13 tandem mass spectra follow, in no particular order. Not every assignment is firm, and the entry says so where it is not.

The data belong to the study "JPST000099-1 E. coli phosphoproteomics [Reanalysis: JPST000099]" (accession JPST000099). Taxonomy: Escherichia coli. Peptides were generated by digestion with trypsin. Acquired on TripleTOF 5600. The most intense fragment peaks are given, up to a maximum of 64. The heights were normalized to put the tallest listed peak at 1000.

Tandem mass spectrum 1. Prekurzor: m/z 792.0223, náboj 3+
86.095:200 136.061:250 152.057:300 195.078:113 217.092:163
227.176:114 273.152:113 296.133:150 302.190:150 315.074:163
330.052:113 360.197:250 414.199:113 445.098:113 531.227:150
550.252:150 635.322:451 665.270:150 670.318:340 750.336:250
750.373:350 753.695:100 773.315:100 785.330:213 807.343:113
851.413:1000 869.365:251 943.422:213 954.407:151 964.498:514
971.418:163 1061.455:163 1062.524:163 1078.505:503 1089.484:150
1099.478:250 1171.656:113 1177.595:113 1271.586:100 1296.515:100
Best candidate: FS[Phospho]LPDQDGEQVNLTDFQGQR
Estimated confidence: fairly high, 90%
Chemical formula: C98H149N28O39P
Peak annotations:
86.095:200[immonium L/I] 136.061:250[n/a] 152.057:300[n/a] 195.078:113[n/a] 217.092:163[n/a]
227.176:114[n/a] 273.152:113[n/a] 296.133:150[n/a] 302.190:150[n/a] 315.074:163[b2]
330.052:113[n/a] 360.197:250[y3] 414.199:113[internal GEQV] 445.098:113[n/a] 531.227:150[n/a]
550.252:150[n/a] 635.322:451[y5] 665.270:150[n/a] 670.318:340[b6-H3PO4] 750.336:250[n/a]
750.373:350[n/a] 753.695:100[n/a] 773.315:100[n/a] 785.330:213[n/a] 807.343:113[n/a]
851.413:1000[y7] 869.365:251[n/a] 943.422:213[n/a] 954.407:151[n/a] 964.498:514[y8]
971.418:163[b9-H3PO4] 1061.455:163[n/a] 1062.524:163[n/a] 1078.505:503[n/a] 1089.484:150[n/a]
1099.478:250[b10-H3PO4] 1171.656:113[n/a] 1177.595:113[y10] 1271.586:100[n/a] 1296.515:100[b11]

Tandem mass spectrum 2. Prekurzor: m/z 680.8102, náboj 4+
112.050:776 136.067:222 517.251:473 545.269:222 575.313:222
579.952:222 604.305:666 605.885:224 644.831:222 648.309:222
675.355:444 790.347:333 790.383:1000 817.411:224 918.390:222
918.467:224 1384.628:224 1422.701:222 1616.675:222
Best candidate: LM[Oxidation]EIAQQQHAQQQT[Phospho]AGADASANNAK
Estimated confidence: low, 60%
Peak annotations:
112.050:776[n/a] 136.067:222[n/a] 517.251:473[n/a] 545.269:222[n/a] 575.313:222[n/a]
579.952:222[n/a] 604.305:666[y6] 605.885:224[n/a] 644.831:222[n/a] 648.309:222[n/a]
675.355:444[y7] 790.347:333[n/a] 790.383:1000[y8] 817.411:224[n/a] 918.390:222[n/a]
918.467:224[n/a] 1384.628:224[n/a] 1422.701:222[b12] 1616.675:222[n/a]

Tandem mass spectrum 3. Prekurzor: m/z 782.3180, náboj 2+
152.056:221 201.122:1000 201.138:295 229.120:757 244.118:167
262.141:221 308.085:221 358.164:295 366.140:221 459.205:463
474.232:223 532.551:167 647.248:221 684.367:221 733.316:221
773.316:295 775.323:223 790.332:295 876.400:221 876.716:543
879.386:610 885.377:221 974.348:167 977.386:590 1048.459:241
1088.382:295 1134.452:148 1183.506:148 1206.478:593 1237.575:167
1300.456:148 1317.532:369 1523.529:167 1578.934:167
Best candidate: DLETQSQDGT[Phospho]FDK
Estimated confidence: medium, 75%
Competing matches: DLETQS[Phospho]QDGTFDK, very low, 20%
Peak annotations under the best match:
152.056:221[n/a] 201.122:1000[n/a] 201.138:295[n/a] 229.120:757[b2] 244.118:167[n/a]
262.141:221[y2] 308.085:221[n/a] 358.164:295[b3] 366.140:221[n/a] 459.205:463[n/a]
474.232:223[n/a] 532.551:167[n/a] 647.248:221[y5] 684.367:221[n/a] 733.316:221[n/a]
773.316:295[precursor-H2O²⁺] 775.323:223[n/a] 790.332:295[n/a] 876.400:221[n/a] 876.716:543[n/a]
879.386:610[y8-H3PO4] 885.377:221[n/a] 974.348:167[n/a] 977.386:590[n/a] 1048.459:241[n/a]
1088.382:295[n/a] 1134.452:148[n/a] 1183.506:148[n/a] 1206.478:593[y10] 1237.575:167[n/a]
1300.456:148[n/a] 1317.532:369[n/a] 1523.529:167[n/a] 1578.934:167[n/a]

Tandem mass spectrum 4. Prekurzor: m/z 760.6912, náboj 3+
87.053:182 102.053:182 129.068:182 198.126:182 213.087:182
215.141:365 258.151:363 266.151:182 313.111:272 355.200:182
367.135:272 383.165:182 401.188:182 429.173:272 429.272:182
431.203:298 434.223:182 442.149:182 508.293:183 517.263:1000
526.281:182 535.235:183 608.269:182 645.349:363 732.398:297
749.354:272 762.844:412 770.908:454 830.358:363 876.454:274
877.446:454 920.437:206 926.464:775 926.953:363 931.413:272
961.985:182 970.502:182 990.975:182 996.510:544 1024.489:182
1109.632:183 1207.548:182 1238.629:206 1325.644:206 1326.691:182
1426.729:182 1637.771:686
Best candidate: AGNGETILTSELYTSKT[Phospho]SAEK
Estimated confidence: low, 60%
Competing matches: AGNGETILTSELYTSKTS[Phospho]AEK, very low, 35%
Peak annotations under the best match:
87.053:182[n/a] 102.053:182[n/a] 129.068:182[b2] 198.126:182[n/a] 213.087:182[n/a]
215.141:365[internal TI] 258.151:363[n/a] 266.151:182[n/a] 313.111:272[n/a] 355.200:182[n/a]
367.135:272[n/a] 383.165:182[n/a] 401.188:182[n/a] 429.173:272[b5] 429.272:182[internal TILT]
431.203:298[n/a] 434.223:182[y4] 442.149:182[n/a] 508.293:183[n/a] 517.263:1000[y5-H3PO4]
526.281:182[n/a] 535.235:183[n/a] 608.269:182[n/a] 645.349:363[y6-H3PO4] 732.398:297[y7-H3PO4]
749.354:272[n/a] 762.844:412[y13²⁺] 770.908:454[n/a] 830.358:363[y7] 876.454:274[n/a]
877.446:454[n/a] 920.437:206[n/a] 926.464:775[y16²⁺] 926.953:363[n/a] 931.413:272[y8]
961.985:182[n/a] 970.502:182[y18-H3PO4²⁺] 990.975:182[y17²⁺] 996.510:544[y9-H3PO4] 1024.489:182[n/a]
1109.632:183[n/a] 1207.548:182[y10] 1238.629:206[y11-H3PO4] 1325.644:206[y12-H3PO4] 1326.691:182[n/a]
1426.729:182[y13-H3PO4] 1637.771:686[y14]

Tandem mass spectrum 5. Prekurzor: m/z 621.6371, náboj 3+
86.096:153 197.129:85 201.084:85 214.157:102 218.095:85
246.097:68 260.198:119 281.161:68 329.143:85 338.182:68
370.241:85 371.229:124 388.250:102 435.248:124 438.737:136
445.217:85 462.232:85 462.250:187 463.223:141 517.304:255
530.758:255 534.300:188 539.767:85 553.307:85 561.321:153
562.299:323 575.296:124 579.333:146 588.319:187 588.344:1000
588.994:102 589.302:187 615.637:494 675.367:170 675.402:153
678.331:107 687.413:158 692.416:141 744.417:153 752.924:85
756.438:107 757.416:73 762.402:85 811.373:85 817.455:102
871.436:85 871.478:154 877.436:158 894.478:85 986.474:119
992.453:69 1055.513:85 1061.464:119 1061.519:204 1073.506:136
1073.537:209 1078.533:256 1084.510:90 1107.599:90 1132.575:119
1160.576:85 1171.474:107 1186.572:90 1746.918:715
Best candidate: QLTHVLSDDS[Phospho]VAEQLK
Estimated confidence: fairly high, 95%
Competing matches: QLTHVLS[Phospho]DDSVAEQLK, very low, 5%
Chemical formula: C76H128N21O31P
Peak annotations under the best match:
86.096:153[immonium L/I] 197.129:85[n/a] 201.084:85[n/a] 214.157:102[a2] 218.095:85[n/a]
246.097:68[n/a] 260.198:119[y2] 281.161:68[b5-H2O²⁺] 329.143:85[n/a] 338.182:68[n/a]
370.241:85[n/a] 371.229:124[y3-NH3] 388.250:102[y3] 435.248:124[n/a] 438.737:136[b8-H2O²⁺]
445.217:85[n/a] 462.232:85[n/a] 462.250:187[b4-H2O] 463.223:141[n/a] 517.304:255[y4]
530.758:255[n/a] 534.300:188[n/a] 539.767:85[b10-H3PO4²⁺] 553.307:85[n/a] 561.321:153[b5-H2O]
562.299:323[b5-NH3] 575.296:124[n/a] 579.333:146[b5] 588.319:187[n/a] 588.344:1000[y5]
588.994:102[n/a] 589.302:187[b11-H3PO4²⁺] 615.637:494[precursor-H2O³⁺] 675.367:170[n/a] 675.402:153[b6-NH3]
678.331:107[n/a] 687.413:158[y6] 692.416:141[b6] 744.417:153[n/a] 752.924:85[n/a]
756.438:107[y7-H3PO4] 757.416:73[n/a] 762.402:85[y14-H3PO4²⁺] 811.373:85[y14²⁺] 817.455:102[n/a]
871.436:85[n/a] 871.478:154[y8-H3PO4] 877.436:158[b8-NH3] 894.478:85[b8] 986.474:119[y9-H3PO4]
992.453:69[n/a] 1055.513:85[n/a] 1061.464:119[n/a] 1061.519:204[n/a] 1073.506:136[y10-H3PO4]
1073.537:209[n/a] 1078.533:256[b10-H3PO4] 1084.510:90[n/a] 1107.599:90[n/a] 1132.575:119[n/a]
1160.576:85[n/a] 1171.474:107[y10] 1186.572:90[n/a] 1746.918:715[n/a]

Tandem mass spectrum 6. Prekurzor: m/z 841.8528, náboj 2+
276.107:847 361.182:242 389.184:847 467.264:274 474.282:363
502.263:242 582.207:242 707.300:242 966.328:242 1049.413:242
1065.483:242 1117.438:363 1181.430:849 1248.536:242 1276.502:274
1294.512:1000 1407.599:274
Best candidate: M[Oxidation]QLIGGTWY[Phospho]GGEM[Oxidation]K
Estimated confidence: fairly high, 90%
Chemical formula: C70H108N17O25PS2
Peak annotations:
276.107:847[n/a] 361.182:242[n/a] 389.184:847[b3] 467.264:274[n/a] 474.282:363[n/a]
502.263:242[b4] 582.207:242[y10-H2O²⁺] 707.300:242[n/a] 966.328:242[y7] 1049.413:242[n/a]
1065.483:242[n/a] 1117.438:363[y10-CH4SO] 1181.430:849[y10] 1248.536:242[n/a] 1276.502:274[y11-H2O]
1294.512:1000[y11] 1407.599:274[y12]

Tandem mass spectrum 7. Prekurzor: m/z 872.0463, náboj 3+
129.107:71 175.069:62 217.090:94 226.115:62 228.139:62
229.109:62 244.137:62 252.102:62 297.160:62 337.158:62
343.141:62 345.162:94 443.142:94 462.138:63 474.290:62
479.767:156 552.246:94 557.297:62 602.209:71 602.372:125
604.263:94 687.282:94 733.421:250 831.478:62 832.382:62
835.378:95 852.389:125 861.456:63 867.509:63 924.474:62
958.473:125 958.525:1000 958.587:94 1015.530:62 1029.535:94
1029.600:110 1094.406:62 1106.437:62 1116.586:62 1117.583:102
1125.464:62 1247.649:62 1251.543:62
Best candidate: S[Phospho]FGAMQTFNSSEMSAPQMQSVLR
Estimated confidence: medium, 80%
Peak annotations:
129.107:71[n/a] 175.069:62[n/a] 217.090:94[n/a] 226.115:62[n/a] 228.139:62[n/a]
229.109:62[n/a] 244.137:62[n/a] 252.102:62[n/a] 297.160:62[internal APQ] 337.158:62[n/a]
343.141:62[n/a] 345.162:94[b4-H3PO4] 443.142:94[b4] 462.138:63[n/a] 474.290:62[n/a]
479.767:156[y8²⁺] 552.246:94[n/a] 557.297:62[n/a] 602.209:71[n/a] 602.372:125[y5]
604.263:94[b6-H3PO4] 687.282:94[n/a] 733.421:250[y6] 831.478:62[n/a] 832.382:62[n/a]
835.378:95[n/a] 852.389:125[b8-H3PO4] 861.456:63[y7] 867.509:63[n/a] 924.474:62[n/a]
958.473:125[n/a] 958.525:1000[y8] 958.587:94[n/a] 1015.530:62[n/a] 1029.535:94[y9]
1029.600:110[n/a] 1094.406:62[n/a] 1106.437:62[n/a] 1116.586:62[y10] 1117.583:102[n/a]
1125.464:62[n/a] 1247.649:62[y11] 1251.543:62[n/a]

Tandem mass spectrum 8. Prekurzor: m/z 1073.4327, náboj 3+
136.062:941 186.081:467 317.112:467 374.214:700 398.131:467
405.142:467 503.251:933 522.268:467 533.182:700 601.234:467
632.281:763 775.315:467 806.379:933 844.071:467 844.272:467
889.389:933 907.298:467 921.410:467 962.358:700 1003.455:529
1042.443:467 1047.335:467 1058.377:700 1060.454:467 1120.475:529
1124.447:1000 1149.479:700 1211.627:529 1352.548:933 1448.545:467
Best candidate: NASNDGSEGM[Oxidation]LGAGTGMDANGGNGNM[Oxidation]SSEEQAR
Estimated confidence: low, 40%
Competing matches: NASNDGSEGMLGAGTGM[Oxidation]DANGGNGNM[Oxidation]SSEEQAR, very low, 20%
Peak annotations under the best match:
136.062:941[n/a] 186.081:467[n/a] 317.112:467[n/a] 374.214:700[y3] 398.131:467[n/a]
405.142:467[internal TGMD] 503.251:933[y4] 522.268:467[n/a] 533.182:700[n/a] 601.234:467[n/a]
632.281:763[n/a] 775.315:467[n/a] 806.379:933[y7] 844.071:467[n/a] 844.272:467[n/a]
889.389:933[n/a] 907.298:467[n/a] 921.410:467[n/a] 962.358:700[n/a] 1003.455:529[n/a]
1042.443:467[n/a] 1047.335:467[n/a] 1058.377:700[n/a] 1060.454:467[n/a] 1120.475:529[y23²⁺]
1124.447:1000[y10] 1149.479:700[n/a] 1211.627:529[n/a] 1352.548:933[y13] 1448.545:467[n/a]

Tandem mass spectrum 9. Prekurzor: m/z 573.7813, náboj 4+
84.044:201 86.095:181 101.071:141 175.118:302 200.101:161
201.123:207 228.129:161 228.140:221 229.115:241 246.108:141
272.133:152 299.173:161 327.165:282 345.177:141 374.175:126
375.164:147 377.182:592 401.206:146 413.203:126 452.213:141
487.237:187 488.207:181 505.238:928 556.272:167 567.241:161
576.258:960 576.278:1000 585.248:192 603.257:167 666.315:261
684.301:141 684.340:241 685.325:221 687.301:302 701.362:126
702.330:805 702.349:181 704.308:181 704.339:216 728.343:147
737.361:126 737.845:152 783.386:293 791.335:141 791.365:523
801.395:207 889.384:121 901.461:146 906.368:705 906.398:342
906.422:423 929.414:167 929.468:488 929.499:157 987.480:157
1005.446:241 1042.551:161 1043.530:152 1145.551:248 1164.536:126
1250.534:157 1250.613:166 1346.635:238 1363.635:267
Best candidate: VETTDGVVQLSGTVDSQAQSDR
Estimated confidence: high, 99%
Chemical formula: C92H154N28O40
Peak annotations:
84.044:201[immonium E-H2O] 86.095:181[immonium L/I] 101.071:141[immonium Q] 175.118:302[y1] 200.101:161[n/a]
201.123:207[a2] 228.129:161[n/a] 228.140:221[n/a] 229.115:241[b2] 246.108:141[internal SGT]
272.133:152[y2-H2O] 299.173:161[n/a] 327.165:282[n/a] 345.177:141[internal SGTV] 374.175:126[n/a]
375.164:147[n/a] 377.182:592[y3] 401.206:146[n/a] 413.203:126[b4-H2O] 452.213:141[n/a]
487.237:187[n/a] 488.207:181[y4-NH3] 505.238:928[y4] 556.272:167[n/a] 567.241:161[n/a]
576.258:960[n/a] 576.278:1000[y5] 585.248:192[b6-H2O] 603.257:167[b6] 666.315:261[n/a]
684.301:141[n/a] 684.340:241[n/a] 685.325:221[n/a] 687.301:302[y6-NH3] 701.362:126[n/a]
702.330:805[b7] 702.349:181[n/a] 704.308:181[n/a] 704.339:216[y6] 728.343:147[n/a]
737.361:126[y14-H2O²⁺] 737.845:152[y14-NH3²⁺] 783.386:293[b8-H2O] 791.335:141[n/a] 791.365:523[y7]
801.395:207[b8] 889.384:121[n/a] 901.461:146[a9] 906.368:705[n/a] 906.398:342[y8]
906.422:423[n/a] 929.414:167[n/a] 929.468:488[b9] 929.499:157[n/a] 987.480:157[n/a]
1005.446:241[y9] 1042.551:161[b10] 1043.530:152[n/a] 1145.551:248[n/a] 1164.536:126[n/a]
1250.534:157[n/a] 1250.613:166[n/a] 1346.635:238[y13-NH3] 1363.635:267[y13]

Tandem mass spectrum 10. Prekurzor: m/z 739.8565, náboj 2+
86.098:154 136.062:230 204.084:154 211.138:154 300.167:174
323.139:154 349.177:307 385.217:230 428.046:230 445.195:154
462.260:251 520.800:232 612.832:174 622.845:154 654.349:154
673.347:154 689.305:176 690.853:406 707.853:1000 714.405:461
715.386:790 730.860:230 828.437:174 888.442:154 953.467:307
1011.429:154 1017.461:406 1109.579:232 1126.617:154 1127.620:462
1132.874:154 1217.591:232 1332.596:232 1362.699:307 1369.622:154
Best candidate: RLDM[Oxidation]LNEELSDK
Estimated confidence: fairly high, 90%
Chemical formula: C60H103N17O24S
Peak annotations:
86.098:154[immonium L/I] 136.062:230[n/a] 204.084:154[n/a] 211.138:154[n/a] 300.167:174[n/a]
323.139:154[n/a] 349.177:307[y3] 385.217:230[b3] 428.046:230[n/a] 445.195:154[internal ELSD]
462.260:251[y4] 520.800:232[n/a] 612.832:174[n/a] 622.845:154[n/a] 654.349:154[n/a]
673.347:154[n/a] 689.305:176[n/a] 690.853:406[n/a] 707.853:1000[n/a] 714.405:461[n/a]
715.386:790[n/a] 730.860:230[precursor-H2O²⁺] 828.437:174[n/a] 888.442:154[b7] 953.467:307[n/a]
1011.429:154[n/a] 1017.461:406[b8] 1109.579:232[n/a] 1126.617:154[n/a] 1127.620:462[n/a]
1132.874:154[n/a] 1217.591:232[b10] 1332.596:232[b11] 1362.699:307[n/a] 1369.622:154[n/a]

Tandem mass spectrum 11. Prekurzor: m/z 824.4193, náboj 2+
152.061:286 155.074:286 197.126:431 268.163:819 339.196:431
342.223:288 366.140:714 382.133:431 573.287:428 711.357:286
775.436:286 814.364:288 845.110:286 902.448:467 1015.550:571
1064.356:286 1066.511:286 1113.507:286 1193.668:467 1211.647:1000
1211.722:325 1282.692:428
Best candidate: T[Phospho]AIAPVITIDGPSGAGK
Estimated confidence: fairly high, 90%
Chemical formula: C69H119N18O26P
Peak annotations:
152.061:286[n/a] 155.074:286[n/a] 197.126:431[internal PV] 268.163:819[b3-H3PO4] 339.196:431[b4-H3PO4]
342.223:288[n/a] 366.140:714[b3] 382.133:431[n/a] 573.287:428[y7] 711.357:286[n/a]
775.436:286[precursor-H3PO4²⁺] 814.364:288[n/a] 845.110:286[n/a] 902.448:467[y10] 1015.550:571[y11]
1064.356:286[n/a] 1066.511:286[n/a] 1113.507:286[n/a] 1193.668:467[n/a] 1211.647:1000[y13]
1211.722:325[n/a] 1282.692:428[y14]

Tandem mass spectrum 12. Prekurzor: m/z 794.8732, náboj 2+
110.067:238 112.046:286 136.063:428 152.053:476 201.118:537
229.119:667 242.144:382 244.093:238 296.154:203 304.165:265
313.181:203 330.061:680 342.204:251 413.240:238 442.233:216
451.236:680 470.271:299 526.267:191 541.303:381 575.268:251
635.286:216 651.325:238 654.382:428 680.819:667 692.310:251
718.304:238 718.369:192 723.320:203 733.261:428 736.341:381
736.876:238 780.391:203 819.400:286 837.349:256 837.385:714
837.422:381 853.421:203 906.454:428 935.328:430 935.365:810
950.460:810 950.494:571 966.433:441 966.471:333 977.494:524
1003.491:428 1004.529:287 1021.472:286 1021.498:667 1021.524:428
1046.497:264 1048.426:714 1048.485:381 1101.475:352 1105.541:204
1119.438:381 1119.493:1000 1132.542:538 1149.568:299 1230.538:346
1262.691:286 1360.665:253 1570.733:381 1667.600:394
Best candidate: VELQALTTS[Phospho]DFER
Estimated confidence: high, 98%
Chemical formula: C65H106N17O27P
Peak annotations:
110.067:238[n/a] 112.046:286[n/a] 136.063:428[n/a] 152.053:476[n/a] 201.118:537[n/a]
229.119:667[b2] 242.144:382[n/a] 244.093:238[n/a] 296.154:203[n/a] 304.165:265[y2]
313.181:203[n/a] 330.061:680[n/a] 342.204:251[b3] 413.240:238[n/a] 442.233:216[internal ELQA]
451.236:680[y3] 470.271:299[b4] 526.267:191[n/a] 541.303:381[b5] 575.268:251[n/a]
635.286:216[y5-H3PO4] 651.325:238[n/a] 654.382:428[b6] 680.819:667[y11²⁺] 692.310:251[n/a]
718.304:238[n/a] 718.369:192[n/a] 723.320:203[n/a] 733.261:428[y5] 736.341:381[y12-H2O²⁺]
736.876:238[n/a] 780.391:203[n/a] 819.400:286[n/a] 837.349:256[n/a] 837.385:714[y7-H3PO4]
837.422:381[n/a] 853.421:203[n/a] 906.454:428[n/a] 935.328:430[n/a] 935.365:810[y7]
950.460:810[y8-H3PO4] 950.494:571[n/a] 966.433:441[n/a] 966.471:333[n/a] 977.494:524[n/a]
1003.491:428[n/a] 1004.529:287[n/a] 1021.472:286[n/a] 1021.498:667[y9-H3PO4] 1021.524:428[n/a]
1046.497:264[n/a] 1048.426:714[y8] 1048.485:381[n/a] 1101.475:352[y9-H2O] 1105.541:204[n/a]
1119.438:381[n/a] 1119.493:1000[y9] 1132.542:538[n/a] 1149.568:299[y10-H3PO4] 1230.538:346[y10-NH3]
1262.691:286[n/a] 1360.665:253[n/a] 1570.733:381[n/a] 1667.600:394[n/a]

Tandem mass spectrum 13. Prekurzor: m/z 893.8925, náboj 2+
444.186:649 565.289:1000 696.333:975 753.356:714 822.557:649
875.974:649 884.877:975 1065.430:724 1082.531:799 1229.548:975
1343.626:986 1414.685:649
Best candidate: QEDANFSNNAMAEAFK
Estimated confidence: fairly high, 90%
Chemical formula: C75H111N21O28S
Peak annotations:
444.186:649[n/a] 565.289:1000[y5] 696.333:975[y6] 753.356:714[n/a] 822.557:649[n/a]
875.974:649[n/a] 884.877:975[precursor-H2O²⁺] 1065.430:724[n/a] 1082.531:799[n/a] 1229.548:975[y11]
1343.626:986[y12] 1414.685:649[n/a]